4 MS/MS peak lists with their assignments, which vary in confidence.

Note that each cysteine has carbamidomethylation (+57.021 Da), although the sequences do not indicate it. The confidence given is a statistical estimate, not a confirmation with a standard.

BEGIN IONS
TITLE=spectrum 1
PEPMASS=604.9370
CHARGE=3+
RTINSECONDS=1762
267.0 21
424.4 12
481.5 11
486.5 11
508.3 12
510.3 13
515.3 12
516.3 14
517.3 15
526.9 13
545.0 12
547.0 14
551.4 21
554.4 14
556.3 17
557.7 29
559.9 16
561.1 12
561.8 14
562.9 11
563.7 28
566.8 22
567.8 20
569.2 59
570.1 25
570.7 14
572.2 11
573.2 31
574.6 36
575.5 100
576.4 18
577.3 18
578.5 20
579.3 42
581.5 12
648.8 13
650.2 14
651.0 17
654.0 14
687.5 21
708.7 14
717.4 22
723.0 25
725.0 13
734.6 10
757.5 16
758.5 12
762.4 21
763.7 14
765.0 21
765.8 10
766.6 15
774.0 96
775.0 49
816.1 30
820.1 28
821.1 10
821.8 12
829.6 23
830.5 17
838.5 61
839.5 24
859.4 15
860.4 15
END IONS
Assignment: HELQANCYEEVKDR with a sodium ion in place of a proton (+21.982 Da); the site is not settled, probability 90%
Protein match: Cofilin-1 (CFL1, P23528)
Location: 133-146
Neutral mass: 1811.789 Da
Peak labels: 774.0 y12++ | 838.5 y13++ | 579.3 b5 | 573.2 b9++ | 820.1 b13++ | 717.4 y11++ | 762.4 b12++ | 267.0 b2 | 517.3 y4 | 648.8 b10++ | 508.3 b4

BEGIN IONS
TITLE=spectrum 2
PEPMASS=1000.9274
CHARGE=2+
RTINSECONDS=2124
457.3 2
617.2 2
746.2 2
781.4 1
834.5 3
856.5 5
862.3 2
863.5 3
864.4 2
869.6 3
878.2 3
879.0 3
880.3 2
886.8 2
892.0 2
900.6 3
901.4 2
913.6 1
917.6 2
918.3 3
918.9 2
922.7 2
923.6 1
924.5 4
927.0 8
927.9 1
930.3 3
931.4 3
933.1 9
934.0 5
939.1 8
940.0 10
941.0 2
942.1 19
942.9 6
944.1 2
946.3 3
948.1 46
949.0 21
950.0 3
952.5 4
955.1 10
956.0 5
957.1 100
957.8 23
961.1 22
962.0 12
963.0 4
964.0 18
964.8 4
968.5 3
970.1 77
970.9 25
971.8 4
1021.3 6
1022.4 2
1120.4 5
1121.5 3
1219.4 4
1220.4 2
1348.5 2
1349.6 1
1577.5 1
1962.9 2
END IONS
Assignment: FQM[Oxidation]TQEVVCDECPNVK picked at isotope +1, probability 70%
Neutral mass: 1999.840 Da (M+1 peak)
Peak labels: 927.0 y15++ | 1021.3 y8 | 1120.4 y9 | 1219.4 y10 | 1022.4 y8 isotope | 1348.5 y11 | 746.2 y6 | 1220.4 y10 isotope | 880.3 b7 | 617.2 y5 | 1349.6 y11 isotope

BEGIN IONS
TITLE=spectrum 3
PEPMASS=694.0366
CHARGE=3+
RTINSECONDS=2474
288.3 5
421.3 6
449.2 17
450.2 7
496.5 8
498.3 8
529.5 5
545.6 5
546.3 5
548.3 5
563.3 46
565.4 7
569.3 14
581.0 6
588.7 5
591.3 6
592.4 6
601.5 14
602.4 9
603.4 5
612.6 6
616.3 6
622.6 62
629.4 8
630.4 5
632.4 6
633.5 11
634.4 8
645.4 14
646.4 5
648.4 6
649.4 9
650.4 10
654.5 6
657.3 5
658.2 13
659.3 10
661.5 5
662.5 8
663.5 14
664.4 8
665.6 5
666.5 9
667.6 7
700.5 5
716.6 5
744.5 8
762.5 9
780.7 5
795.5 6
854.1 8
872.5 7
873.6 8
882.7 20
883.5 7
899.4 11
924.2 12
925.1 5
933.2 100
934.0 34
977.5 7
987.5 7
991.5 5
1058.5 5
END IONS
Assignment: TITGFQTHTTPVLLAHGER picked at isotope +1, probability 90%
Protein match: 26S proteasome non-ATPase regulatory subunit 2 (PSMD2, Q13200)
Location: 861-879
Neutral mass: 2079.088 Da (M+1 peak)
Peak labels: 933.2 y17++ | 622.6 y17+++ | 882.7 y16++ | 569.3 y5 | 924.2 y17-H2O++ | 496.5 y9++ | 873.6 y16-H2O++ | 498.3 y4 | 854.1 y15++ | 987.5 b9 | 795.5 y7 | 648.4 b6 | 991.5 y9 | 716.6 y13++ | 288.3 a3

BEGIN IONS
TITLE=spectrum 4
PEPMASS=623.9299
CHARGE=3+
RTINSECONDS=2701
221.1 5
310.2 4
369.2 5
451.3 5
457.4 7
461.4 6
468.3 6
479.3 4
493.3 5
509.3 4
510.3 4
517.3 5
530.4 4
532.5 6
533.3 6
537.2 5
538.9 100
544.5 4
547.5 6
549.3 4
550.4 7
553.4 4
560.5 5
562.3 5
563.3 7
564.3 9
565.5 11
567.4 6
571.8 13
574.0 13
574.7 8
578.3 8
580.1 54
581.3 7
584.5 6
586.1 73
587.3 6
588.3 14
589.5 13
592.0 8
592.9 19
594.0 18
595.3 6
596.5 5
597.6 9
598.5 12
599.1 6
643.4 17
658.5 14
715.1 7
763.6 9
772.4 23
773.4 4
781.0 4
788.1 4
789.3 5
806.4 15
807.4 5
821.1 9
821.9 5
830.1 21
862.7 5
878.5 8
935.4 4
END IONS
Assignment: no confident match
Neutral mass: 1868.768 Da

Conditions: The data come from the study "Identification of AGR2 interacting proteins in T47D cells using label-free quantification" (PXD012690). This one is from Homo sapiens. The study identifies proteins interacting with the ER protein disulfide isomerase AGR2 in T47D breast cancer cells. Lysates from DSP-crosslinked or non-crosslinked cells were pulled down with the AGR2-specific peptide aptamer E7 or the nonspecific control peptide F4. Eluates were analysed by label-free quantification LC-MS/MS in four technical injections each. Enzyme used for proteolysis: trypsin. The fragmentation method was CID, and the measurements were made on LTQ Orbitrap Velos. The fragment scans are low resolution (about ±0.5 m/z).